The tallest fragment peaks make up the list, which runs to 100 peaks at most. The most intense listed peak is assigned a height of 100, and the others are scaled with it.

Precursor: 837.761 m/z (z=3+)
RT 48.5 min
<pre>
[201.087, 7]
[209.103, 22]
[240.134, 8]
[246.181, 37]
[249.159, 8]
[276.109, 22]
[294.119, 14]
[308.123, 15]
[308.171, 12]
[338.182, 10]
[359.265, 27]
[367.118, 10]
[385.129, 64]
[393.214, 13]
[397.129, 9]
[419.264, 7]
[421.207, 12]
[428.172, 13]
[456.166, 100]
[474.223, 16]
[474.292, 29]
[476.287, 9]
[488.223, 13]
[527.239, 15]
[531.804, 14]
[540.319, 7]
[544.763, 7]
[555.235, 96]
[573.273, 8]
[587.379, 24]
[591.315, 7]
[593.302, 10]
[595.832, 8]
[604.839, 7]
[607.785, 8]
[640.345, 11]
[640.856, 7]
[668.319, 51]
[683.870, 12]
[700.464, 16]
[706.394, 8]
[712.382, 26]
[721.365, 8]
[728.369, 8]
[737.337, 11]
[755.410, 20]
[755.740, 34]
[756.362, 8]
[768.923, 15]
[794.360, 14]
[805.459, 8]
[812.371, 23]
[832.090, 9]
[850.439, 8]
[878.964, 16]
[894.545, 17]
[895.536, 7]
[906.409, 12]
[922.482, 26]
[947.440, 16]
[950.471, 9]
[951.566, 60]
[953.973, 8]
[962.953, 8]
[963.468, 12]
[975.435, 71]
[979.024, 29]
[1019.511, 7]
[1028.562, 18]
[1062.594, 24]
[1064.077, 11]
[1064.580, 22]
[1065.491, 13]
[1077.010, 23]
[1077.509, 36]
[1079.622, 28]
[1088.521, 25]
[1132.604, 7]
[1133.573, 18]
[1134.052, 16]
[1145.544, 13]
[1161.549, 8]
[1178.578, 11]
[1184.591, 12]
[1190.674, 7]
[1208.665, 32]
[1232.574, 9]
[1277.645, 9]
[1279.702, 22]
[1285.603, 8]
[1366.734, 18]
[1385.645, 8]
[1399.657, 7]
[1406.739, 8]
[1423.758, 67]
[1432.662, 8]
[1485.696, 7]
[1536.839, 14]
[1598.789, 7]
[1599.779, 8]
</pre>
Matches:
- SC(+57.02)HAVLSGYIGSAEQGGHIIDIVK (confident, 99%)
Formula: C109H175N31O35S
Calculated monoisotopic mass: 2510.2588 Da
Intensity explained: 81%
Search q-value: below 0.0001
Neutral mass: 2510.261 Da
Fragment ions: internal-AE 201.087, internal-HA 209.103, y2 246.181, internal-SGY 308.123, internal-HAV 308.171, y3 359.265, b3-H2O 367.118, b3 385.129, y7 2+ 419.264, internal-LSGY 421.207, a4 428.172, b4 456.166, y4 474.292, y9 2+ 476.287, b9 2+ 488.223, a5 527.239, y10-NH3 2+ 531.804, y10 2+ 540.319, b10 2+ 544.763, b5 555.235, b11 2+ 573.273, y5 587.379, y11-H2O 2+ 595.832, y11 2+ 604.839, b12-H2O 2+ 607.785, b6 668.319, y13 2+ 683.870, y6 700.464, y14 2+ 712.382, b7-H2O 737.337, y22 3+ 755.410, y22 3+ 13C 755.740, y15 2+ 768.923, b8-H2O 794.360, b8 812.371, precursor-NH3 3+ 832.090, y17 2+ 878.964, y8 894.545, y8 13C 895.536, b18 2+ 906.409, y18 2+ 922.482, a9 947.440, y9 951.566, b19 2+ 962.953, b19 2+ 13C 963.468, b9 975.435, y19 2+ 979.024, y20 2+ 1028.562, y10-NH3 1062.594, y21 2+ 1064.077, y21 2+ 13C 1064.580, b21 2+ 1077.010, b21 2+ 13C 1077.509, y10 1079.622, b10 1088.521, y22 2+ 1132.604, b11 1145.544, y11 1208.665, b12 1232.574, y12 1279.702, b13-H2O 1285.603, y13 1366.734, y14-NH3 1406.739, y14 1423.758, b14 1432.662, y15 1536.839

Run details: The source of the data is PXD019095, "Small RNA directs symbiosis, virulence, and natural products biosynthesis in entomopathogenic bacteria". Sample: Photorhabdus laumondii. The sample was digested using trypsin. Acquisition instrument: Q Exactive.